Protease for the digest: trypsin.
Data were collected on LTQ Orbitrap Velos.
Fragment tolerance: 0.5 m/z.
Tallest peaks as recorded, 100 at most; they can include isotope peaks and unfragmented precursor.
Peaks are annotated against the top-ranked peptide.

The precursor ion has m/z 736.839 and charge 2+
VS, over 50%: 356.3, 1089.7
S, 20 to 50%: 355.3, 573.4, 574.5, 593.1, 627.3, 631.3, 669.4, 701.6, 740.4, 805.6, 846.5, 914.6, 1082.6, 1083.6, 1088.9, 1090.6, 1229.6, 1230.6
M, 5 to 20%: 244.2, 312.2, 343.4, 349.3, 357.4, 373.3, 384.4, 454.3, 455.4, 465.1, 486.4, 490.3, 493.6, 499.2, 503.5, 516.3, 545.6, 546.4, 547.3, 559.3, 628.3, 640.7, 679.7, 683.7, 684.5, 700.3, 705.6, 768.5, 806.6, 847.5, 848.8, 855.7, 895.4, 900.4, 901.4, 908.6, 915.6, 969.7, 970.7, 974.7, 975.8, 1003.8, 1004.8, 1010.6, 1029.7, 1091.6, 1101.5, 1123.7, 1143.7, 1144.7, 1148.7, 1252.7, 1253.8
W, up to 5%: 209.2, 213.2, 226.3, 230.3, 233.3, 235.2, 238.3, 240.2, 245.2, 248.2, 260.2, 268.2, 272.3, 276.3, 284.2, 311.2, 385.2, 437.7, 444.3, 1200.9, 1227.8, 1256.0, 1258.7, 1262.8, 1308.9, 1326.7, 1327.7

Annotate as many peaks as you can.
[(244.2, "y2"), (373.3, "y3"), (486.4, "y4"), (573.4, "y5"), (846.5, "y7"), (974.7, "y8"), (1089.7, "y9"), (545.6, "y9²⁺"), (1252.7, "y10"), (384.4, "b2"), (499.2, "b3"), (627.3, "b4"), (740.4, "b5"), (900.4, "b6"), (1229.6, "b9"), (1326.7, "b10"), (226.3, "y2-H2O"), (355.3, "y3-H2O"), (1082.6, "b8-H2O"), (356.3, "a2"), (385.2, "b2 M+1"), (628.3, "b4 M+1"), (847.5, "y7 M+1"), (901.4, "b6 M+1"), (975.8, "y8 M+1"), (1083.6, "b8-H2O M+1"), (1090.6, "y9 M+1"), (1230.6, "b9 M+1"), (1253.8, "y10 M+1")]

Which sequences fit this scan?
* (cam)-YYDQIC(cam)SIEPK, probability 90%

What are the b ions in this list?
b2, b3, b4, b5, b6, b9 and b10.

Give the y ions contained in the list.
y2, y3, y4, y5, y7, y8, y9 and y10.

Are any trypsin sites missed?
No missed sites.